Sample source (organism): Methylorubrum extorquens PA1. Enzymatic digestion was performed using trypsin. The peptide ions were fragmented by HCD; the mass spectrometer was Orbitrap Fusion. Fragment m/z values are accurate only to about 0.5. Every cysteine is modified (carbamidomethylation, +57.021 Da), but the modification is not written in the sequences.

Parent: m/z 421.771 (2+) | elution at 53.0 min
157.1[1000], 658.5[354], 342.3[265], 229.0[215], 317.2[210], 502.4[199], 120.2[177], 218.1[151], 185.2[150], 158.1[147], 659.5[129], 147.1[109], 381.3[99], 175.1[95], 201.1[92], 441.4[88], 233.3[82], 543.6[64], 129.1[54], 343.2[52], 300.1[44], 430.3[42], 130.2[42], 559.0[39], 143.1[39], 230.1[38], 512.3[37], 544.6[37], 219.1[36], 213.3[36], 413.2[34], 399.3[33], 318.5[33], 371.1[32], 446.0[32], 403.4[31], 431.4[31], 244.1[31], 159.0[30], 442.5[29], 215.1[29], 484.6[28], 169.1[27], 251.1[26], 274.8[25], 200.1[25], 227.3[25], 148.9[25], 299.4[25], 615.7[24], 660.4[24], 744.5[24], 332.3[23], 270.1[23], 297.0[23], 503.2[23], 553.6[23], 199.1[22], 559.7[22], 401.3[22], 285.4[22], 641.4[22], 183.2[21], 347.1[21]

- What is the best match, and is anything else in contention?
  1. AIDLIVAK	99%

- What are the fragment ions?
  147.1 (y1 +K); 218.1 (y2 +A); 317.2 (y3 +V); 430.3 (y4 +I); 658.5 (y6 +DL); 185.2 (b2 +AI); 300.1 (b3 +D); 129.1 (y1-H2O); 201.1 (y2-NH3); 641.4 (y6-NH3); 157.1 (a2); 659.5 (y6 isotope)

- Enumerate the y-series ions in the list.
  y1, y2, y3, y4 and y6.

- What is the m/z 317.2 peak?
  The peak at m/z 317.2 is assigned to y3, which represents the last 3 residues (VAK), charge 1+.